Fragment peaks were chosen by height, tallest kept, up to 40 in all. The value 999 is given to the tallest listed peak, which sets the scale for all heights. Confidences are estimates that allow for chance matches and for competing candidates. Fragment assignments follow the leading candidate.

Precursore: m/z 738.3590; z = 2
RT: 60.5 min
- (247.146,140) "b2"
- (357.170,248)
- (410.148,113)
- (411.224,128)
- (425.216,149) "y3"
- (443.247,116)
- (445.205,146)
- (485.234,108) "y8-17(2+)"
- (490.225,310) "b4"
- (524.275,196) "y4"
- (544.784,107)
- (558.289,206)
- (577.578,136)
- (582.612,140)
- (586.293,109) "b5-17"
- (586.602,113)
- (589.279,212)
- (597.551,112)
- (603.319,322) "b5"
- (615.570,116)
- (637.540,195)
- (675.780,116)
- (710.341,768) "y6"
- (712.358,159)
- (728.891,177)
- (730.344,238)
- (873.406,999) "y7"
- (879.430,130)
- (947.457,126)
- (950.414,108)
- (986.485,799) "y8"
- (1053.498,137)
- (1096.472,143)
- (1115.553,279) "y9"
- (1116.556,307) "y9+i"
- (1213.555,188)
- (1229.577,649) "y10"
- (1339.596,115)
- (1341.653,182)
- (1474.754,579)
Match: FVNELYADVYSR, 99%
Mods: none | Molecular formula: C68H98N16O21 | Precursor error: -3.9 ppm | Matched intensity: 53% | Cleavages seen: 7 of 11 | Measured neutral mass: 1474.703 Da | Order taken from the database: F1-V2, A7-D8, Y10-R12

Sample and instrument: The digest was prepared with trypsin. Spectra were acquired on timsTOF Pro.